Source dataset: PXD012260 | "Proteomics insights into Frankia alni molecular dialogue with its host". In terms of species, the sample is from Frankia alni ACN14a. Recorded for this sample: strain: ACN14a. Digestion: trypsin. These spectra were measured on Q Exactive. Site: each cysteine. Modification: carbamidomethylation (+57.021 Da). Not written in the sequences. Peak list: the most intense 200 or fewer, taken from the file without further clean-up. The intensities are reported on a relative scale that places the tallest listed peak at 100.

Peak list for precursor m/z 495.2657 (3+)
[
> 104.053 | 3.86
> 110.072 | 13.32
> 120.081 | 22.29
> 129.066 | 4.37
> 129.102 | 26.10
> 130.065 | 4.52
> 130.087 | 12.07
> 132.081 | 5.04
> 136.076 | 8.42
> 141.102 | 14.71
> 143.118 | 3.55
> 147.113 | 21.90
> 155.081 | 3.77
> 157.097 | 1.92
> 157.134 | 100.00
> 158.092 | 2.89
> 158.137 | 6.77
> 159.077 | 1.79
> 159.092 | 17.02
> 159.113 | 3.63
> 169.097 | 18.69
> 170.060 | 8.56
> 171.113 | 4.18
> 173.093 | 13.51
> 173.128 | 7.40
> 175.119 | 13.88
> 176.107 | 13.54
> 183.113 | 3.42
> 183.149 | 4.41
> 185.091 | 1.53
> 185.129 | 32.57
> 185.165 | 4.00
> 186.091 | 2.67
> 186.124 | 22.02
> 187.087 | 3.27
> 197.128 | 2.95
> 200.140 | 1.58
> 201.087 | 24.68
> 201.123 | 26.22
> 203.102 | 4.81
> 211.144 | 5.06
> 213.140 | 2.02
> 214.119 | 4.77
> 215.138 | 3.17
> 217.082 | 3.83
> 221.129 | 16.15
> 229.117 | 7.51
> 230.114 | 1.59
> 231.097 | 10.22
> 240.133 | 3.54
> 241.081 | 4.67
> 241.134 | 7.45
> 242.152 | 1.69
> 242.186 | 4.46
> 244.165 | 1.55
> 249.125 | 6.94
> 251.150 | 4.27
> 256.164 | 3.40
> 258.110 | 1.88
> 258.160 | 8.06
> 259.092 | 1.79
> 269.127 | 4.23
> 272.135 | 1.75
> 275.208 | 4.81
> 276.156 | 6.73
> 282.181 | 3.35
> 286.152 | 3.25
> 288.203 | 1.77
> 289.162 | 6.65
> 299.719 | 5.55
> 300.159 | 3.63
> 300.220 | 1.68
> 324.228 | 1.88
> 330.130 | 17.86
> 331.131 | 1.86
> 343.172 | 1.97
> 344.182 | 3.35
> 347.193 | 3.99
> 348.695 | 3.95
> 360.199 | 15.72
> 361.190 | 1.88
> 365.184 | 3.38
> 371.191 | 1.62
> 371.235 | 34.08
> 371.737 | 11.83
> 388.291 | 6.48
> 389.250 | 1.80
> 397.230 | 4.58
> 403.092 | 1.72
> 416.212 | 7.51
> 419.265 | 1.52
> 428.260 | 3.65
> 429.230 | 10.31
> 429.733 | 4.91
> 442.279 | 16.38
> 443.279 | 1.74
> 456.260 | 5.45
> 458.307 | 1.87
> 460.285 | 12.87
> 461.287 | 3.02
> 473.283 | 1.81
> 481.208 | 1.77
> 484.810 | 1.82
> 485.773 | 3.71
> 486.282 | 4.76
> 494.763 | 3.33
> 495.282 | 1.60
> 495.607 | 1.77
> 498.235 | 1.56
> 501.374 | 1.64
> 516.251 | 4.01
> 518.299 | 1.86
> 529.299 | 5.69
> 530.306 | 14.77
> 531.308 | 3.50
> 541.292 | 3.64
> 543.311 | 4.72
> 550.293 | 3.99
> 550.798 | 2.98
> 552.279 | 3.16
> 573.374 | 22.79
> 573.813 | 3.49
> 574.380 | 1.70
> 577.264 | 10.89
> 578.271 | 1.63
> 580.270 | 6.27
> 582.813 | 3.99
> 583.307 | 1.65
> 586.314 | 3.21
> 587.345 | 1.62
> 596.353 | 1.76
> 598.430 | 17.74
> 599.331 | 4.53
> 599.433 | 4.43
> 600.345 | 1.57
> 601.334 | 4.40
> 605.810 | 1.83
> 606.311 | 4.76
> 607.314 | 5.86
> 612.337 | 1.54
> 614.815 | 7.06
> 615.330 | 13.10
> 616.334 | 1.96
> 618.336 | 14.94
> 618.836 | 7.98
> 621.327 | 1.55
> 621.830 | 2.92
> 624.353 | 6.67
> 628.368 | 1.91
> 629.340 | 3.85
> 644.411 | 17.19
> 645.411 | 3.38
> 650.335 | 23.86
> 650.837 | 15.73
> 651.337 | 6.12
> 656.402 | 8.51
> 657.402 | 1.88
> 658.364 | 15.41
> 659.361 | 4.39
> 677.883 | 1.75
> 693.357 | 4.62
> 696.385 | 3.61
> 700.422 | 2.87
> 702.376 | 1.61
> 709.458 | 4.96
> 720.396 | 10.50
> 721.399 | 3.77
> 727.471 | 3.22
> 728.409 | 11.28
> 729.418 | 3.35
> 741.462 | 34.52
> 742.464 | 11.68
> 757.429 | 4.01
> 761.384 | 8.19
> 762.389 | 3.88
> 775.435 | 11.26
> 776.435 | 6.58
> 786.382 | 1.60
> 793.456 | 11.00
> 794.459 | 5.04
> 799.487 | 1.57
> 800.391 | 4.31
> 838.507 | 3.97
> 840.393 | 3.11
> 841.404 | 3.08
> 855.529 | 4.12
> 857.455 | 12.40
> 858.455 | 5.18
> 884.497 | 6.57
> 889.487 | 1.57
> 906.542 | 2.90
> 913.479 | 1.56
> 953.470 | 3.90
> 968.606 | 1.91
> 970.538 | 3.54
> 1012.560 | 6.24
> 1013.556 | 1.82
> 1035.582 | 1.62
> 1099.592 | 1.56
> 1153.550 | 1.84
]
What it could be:
#1 ALAEEIHLM[Oxidation]LAEK, probability 99%
Backbone bonds with an ion: 10 of 12
Organism: Frankia alni
Measured neutral mass: 1482.775 Da
Residues whose order the peaks leave open: A1-L2, M9-L10
Peak assignments: imm. M at 104.053, imm. H at 110.072, y1-H2O at 129.102, y1-NH3 at 130.087, y1 at 147.113, a2 at 157.134, a2 13C at 158.137, b2 at 185.129, b3 at 256.164, y2 at 276.156, internal-AEE at 330.130, internal-AEE 13C at 331.131, y3 at 347.193, y7-CH4SO 2+ at 397.230, y7 2+ at 429.230, y7 2+ 13C at 429.733, y8 2+ at 485.773, y9-CH4SO 2+ at 518.299, y9-H2O 2+ at 541.292, y5-CH4SO at 543.311, y9 2+ at 550.293, y9 2+ 13C at 550.798, y10-CH4SO 2+ at 582.813, y10-H2O 2+ at 605.810, y5 at 607.314, y10 2+ at 614.815, y11-CH4SO 2+ at 618.336, y11-CH4SO 2+ 13C at 618.836, y11 2+ at 650.335, y11 2+ 13C at 650.837, y11 2+ 13C2 at 651.337, y6-CH4SO at 656.402, y6-CH4SO 13C at 657.402, y6 at 720.396, y6 13C at 721.399, y7-CH4SO at 793.456, y7-CH4SO 13C at 794.459, y7 at 857.455, y7 13C at 858.455, y8-CH4SO at 906.542, y8 at 970.538, y9-CH4SO at 1035.582
Probable second peptide in the scan: NVFVIGPDK (2+, m/z 494.78): b2 at 214.119, y4 at 416.212, y5 at 529.299, y6 at 628.368, y7 at 775.435